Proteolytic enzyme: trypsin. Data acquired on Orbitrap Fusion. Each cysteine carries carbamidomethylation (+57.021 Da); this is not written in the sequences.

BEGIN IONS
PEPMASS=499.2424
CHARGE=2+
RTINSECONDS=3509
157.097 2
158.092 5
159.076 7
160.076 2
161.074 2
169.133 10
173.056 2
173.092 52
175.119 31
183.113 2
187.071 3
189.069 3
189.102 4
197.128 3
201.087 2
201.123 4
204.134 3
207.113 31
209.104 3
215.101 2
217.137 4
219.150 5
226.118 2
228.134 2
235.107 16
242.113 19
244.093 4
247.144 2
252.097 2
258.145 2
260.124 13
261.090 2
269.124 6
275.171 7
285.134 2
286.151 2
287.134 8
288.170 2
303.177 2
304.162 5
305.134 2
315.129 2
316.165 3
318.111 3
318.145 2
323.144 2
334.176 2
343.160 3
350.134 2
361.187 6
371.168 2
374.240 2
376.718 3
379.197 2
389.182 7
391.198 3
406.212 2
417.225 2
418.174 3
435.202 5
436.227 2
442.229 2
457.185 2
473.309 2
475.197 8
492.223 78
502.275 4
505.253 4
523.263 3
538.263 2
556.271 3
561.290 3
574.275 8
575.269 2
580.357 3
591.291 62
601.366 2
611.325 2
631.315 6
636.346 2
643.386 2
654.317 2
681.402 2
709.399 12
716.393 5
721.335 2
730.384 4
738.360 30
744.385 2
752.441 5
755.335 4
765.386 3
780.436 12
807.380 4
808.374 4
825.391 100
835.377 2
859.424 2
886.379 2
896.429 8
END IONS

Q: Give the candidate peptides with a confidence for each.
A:
* TASFVGMER | 99%

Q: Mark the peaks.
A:
mz,ion
175.119,y1
304.162,y2
435.202,y3
492.223,y4
591.291,y5
738.360,y6
825.391,y7
896.429,y8
173.092,b2
260.124,b3
158.092,y1-NH3
286.151,y2-H2O
287.134,y2-NH3
418.174,y3-NH3
475.197,y4-NH3
721.335,y6-NH3
807.380,y7-H2O
242.113,b3-H2O
389.182,b4-H2O
157.097,VG internal
159.076,AS internal
161.074,GM-CO internal
189.069,GM internal
207.113,SF-CO internal
219.150,FV-CO internal
235.107,SF internal
247.144,FV internal
261.090,ME internal
316.165,SFV-H2O internal
318.111,GME internal
334.176,SFV internal
391.198,SFVG internal

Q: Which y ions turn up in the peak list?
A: y1, y2, y3, y4, y5, y6, y7 and y8.

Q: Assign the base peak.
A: m/z 825.391 is due to y7, that is, the last 7 residues (SFVGMER), charge 1+.